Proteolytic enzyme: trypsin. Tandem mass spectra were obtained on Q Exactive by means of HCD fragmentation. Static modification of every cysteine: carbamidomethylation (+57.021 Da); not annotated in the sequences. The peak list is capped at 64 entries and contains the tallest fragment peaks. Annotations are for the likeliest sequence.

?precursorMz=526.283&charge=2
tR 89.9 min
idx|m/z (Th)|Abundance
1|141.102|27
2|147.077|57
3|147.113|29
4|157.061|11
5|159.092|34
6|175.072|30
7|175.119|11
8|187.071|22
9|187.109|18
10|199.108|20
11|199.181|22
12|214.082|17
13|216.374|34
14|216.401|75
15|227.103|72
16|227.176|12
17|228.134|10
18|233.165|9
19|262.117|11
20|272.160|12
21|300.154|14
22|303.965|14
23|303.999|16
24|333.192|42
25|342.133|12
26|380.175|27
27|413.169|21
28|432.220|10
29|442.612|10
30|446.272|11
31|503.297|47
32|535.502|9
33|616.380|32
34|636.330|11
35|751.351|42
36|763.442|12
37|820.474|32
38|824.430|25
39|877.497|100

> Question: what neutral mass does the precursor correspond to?
1050.551 Da = 2 × (m/z − 1.00728).

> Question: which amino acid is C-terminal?
K (lysine).

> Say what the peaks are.
147.113 [y1]; 333.192 [y2]; 446.272 [y3]; 503.297 [y4]; 616.380 [y5]; 763.442 [y6]; 820.474 [y7]; 877.497 [y8]; 175.072 [b2]; 157.061 [b2-H2O]; 214.082 [b3-H2O]; 147.077 [a2]; 262.117 [int(GGF)]; 159.092 [imm W]

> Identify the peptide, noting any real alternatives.
SSGGFLGLWK, very high, 99%

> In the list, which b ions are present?
b2.

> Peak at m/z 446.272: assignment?
m/z 446.272, ion y3, the last 3 residues (LWK), charge 1+.

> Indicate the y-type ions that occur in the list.
y1, y2, y3, y4, y5, y6, y7 and y8.